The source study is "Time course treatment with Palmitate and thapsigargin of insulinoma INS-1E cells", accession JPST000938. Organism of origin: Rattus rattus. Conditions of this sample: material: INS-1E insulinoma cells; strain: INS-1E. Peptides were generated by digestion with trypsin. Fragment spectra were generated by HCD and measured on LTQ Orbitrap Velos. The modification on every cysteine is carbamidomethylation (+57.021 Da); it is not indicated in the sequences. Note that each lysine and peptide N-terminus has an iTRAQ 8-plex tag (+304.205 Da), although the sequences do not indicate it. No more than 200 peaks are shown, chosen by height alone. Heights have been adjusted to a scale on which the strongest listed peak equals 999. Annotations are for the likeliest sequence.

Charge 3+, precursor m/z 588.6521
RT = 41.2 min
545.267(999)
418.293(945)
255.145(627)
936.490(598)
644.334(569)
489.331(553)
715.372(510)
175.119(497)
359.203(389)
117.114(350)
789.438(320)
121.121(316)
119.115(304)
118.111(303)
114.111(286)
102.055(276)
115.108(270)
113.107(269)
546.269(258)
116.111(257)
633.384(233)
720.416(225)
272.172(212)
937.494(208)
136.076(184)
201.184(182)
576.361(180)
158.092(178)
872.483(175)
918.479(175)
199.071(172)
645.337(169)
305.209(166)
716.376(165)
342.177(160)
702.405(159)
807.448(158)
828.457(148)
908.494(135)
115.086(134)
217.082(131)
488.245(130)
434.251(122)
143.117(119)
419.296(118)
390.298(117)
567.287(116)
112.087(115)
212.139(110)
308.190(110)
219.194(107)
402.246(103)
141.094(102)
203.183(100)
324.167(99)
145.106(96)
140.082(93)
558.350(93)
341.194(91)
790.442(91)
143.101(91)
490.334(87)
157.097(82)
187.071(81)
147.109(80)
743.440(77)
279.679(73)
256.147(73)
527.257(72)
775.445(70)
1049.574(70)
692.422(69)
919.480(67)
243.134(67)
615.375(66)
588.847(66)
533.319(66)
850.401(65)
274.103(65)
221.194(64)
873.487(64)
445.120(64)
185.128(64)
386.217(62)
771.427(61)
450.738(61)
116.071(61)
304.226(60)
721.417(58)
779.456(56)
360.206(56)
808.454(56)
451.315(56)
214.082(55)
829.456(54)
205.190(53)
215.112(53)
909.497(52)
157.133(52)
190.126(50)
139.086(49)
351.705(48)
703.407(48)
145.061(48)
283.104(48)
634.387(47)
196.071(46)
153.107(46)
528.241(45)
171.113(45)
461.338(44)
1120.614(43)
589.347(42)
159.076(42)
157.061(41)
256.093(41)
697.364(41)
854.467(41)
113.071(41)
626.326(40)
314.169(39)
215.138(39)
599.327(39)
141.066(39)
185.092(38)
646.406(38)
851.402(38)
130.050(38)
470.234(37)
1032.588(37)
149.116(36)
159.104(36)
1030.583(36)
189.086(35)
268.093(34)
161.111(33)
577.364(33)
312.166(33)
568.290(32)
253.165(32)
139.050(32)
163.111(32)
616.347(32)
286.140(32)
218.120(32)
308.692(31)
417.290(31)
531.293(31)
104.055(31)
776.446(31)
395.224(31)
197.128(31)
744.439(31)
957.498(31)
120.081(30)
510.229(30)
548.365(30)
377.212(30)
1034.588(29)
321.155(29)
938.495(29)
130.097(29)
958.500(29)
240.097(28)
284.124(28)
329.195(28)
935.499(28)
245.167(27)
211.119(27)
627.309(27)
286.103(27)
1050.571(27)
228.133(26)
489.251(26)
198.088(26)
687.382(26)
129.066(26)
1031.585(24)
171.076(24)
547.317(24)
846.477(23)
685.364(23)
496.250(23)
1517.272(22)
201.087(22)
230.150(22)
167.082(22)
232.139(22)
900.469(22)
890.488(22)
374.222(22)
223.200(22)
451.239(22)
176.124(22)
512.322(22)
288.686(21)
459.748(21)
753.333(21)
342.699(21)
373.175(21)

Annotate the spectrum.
[(102.055, "Imm-E"), (112.087, "Imm-R-NH3"), (113.107, "reporter ion"), (114.111, "reporter ion"), (115.108, "reporter ion"), (116.111, "reporter ion"), (117.114, "reporter ion"), (118.111, "reporter ion"), (119.115, "reporter ion"), (121.121, "reporter ion"), (141.066, "int AS-H2O"), (143.117, "int AV-CO"), (145.061, "int SG"), (157.097, "int VG"), (157.133, "int LA-CO"), (158.092, "y1-NH3"), (159.076, "int AS"), (167.082, "int SP-H2O"), (171.113, "int AV"), (175.119, "y1"), (176.124, "y1+i"), (185.092, "int SP"), (185.128, "int LA"), (187.071, "int GE"), (189.086, "int SE-CO"), (199.071, "int SE-H2O"), (215.138, "int EL-CO"), (217.082, "int SE"), (228.133, "int AVG"), (243.134, "int EL"), (255.145, "y2-NH3"), (256.093, "int GES-H2O"), (256.147, "y2-NH3+i"), (272.172, "y2"), (274.103, "int GES"), (286.140, "int VGE"), (305.209, "tag ion"), (314.169, "int ELA"), (341.194, "y3-H2O"), (342.177, "y3-NH3"), (359.203, "y3"), (360.206, "y3+i"), (373.175, "int VGES"), (390.298, "a1"), (418.293, "b1"), (419.296, "b1+i"), (461.338, "a2"), (470.234, "y4-H2O"), (488.245, "y4"), (489.251, "y4+i"), (489.331, "b2"), (490.334, "b2+i"), (527.257, "y5-H2O"), (528.241, "y5-NH3"), (545.267, "y5"), (546.269, "y5+i"), (548.365, "a3"), (558.350, "b3-H2O"), (576.361, "b3"), (577.364, "b3+i"), (615.375, "b4-H2O"), (626.326, "y6-H2O"), (627.309, "y6-NH3"), (633.384, "b4"), (634.387, "b4+i"), (644.334, "y6"), (645.337, "y6+i"), (692.422, "a5"), (697.364, "y7-H2O"), (702.405, "b5-H2O"), (703.407, "b5-H2O+i"), (715.372, "y7"), (716.376, "y7+i"), (720.416, "b5"), (721.417, "b5+i"), (779.456, "a6"), (789.438, "b6-H2O"), (790.442, "b6-H2O+i"), (807.448, "b6"), (808.454, "b6+i"), (828.457, "y8"), (829.456, "y8+i"), (908.494, "a7"), (909.497, "a7+i"), (918.479, "b7-H2O"), (919.480, "b7-H2O+i"), (936.490, "b7"), (937.494, "b7+i"), (938.495, "b7+2i"), (957.498, "y9"), (958.500, "y9+i"), (1049.574, "b8"), (1050.571, "b8+i"), (1120.614, "b9")]

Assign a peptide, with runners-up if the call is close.
LASGSSELAVGESPR
Est. probability: 99%
Alternatives: none found

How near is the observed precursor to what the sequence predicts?
From the calculated m/z, 588.6529, an error of -1.3 ppm follows.

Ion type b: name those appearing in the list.
b1, b2, b3, b4, b5, b6, b7, b8 and b9.

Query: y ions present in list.
y1, y2, y3, y4, y5, y6, y7, y8 and y9.